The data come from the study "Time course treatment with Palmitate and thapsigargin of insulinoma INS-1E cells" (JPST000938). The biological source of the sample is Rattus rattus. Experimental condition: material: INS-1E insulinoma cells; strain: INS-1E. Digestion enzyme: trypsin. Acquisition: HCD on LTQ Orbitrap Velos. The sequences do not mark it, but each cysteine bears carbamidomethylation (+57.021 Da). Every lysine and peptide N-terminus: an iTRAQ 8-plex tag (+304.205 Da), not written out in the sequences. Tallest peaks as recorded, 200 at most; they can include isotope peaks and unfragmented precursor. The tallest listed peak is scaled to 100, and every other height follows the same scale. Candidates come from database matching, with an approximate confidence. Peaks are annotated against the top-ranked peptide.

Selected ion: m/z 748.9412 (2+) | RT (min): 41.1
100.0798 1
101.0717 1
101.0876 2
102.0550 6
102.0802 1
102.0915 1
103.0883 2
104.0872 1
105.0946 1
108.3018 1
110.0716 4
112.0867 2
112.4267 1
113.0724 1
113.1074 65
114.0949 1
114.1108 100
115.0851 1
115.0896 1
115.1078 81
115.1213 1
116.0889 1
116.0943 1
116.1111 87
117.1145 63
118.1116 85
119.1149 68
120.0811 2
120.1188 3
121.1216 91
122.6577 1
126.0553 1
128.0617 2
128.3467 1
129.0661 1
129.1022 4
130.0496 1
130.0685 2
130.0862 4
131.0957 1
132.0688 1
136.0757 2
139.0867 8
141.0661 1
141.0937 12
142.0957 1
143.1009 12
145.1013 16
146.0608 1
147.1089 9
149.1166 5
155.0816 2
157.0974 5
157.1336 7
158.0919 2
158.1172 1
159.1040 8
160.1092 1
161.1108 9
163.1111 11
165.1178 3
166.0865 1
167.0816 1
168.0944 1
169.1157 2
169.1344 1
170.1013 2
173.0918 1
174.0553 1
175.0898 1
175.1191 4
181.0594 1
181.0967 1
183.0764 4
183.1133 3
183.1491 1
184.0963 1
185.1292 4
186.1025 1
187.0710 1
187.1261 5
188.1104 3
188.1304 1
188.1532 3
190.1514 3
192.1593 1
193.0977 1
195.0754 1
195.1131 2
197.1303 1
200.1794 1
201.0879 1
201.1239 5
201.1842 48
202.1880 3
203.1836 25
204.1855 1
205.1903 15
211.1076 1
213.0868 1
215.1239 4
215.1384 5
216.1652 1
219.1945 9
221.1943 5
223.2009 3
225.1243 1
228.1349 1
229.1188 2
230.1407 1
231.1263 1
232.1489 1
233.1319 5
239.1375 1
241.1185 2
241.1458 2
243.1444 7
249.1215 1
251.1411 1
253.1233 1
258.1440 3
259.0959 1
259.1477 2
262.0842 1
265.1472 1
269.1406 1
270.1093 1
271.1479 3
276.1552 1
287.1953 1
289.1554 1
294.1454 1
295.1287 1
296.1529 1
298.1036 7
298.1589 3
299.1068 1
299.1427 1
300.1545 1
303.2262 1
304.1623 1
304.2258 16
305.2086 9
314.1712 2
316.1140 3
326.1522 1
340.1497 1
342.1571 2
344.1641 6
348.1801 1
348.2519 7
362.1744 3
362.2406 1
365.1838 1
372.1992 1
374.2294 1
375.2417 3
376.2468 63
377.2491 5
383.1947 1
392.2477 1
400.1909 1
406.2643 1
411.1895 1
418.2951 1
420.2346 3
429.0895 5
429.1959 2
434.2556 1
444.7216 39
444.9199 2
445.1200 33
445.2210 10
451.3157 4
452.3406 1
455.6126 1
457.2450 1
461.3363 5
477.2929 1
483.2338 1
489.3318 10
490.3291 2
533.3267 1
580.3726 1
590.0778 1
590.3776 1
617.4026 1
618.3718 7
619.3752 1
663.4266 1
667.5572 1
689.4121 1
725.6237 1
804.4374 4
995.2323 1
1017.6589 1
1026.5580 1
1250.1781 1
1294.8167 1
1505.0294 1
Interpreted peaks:
451.3157 → y1+ +K
376.2468 → b1+ +A
489.3318 → b2+ +I
618.3718 → b3+ +E
689.4121 → b4+ +A
804.4374 → b5+ +D
348.2519 → a1+
461.3363 → a2+
590.3776 → a3+
102.0550 → imm(E)
305.2086 → intact tag
113.1074 → reporter
114.1108 → reporter
115.1078 → reporter
115.1213 → reporter
116.1111 → reporter
117.1145 → reporter
118.1116 → reporter
119.1149 → reporter
120.1188 → reporter
121.1216 → reporter
377.2491 → b1+ isotope
490.3291 → b2+ isotope
619.3752 → b3+ isotope
Call: AIEADIEK (secure)
Monoisotopic mass: 1495.8707 Da | Intensity explained: 58% | Cleavages seen: 6 of 7 | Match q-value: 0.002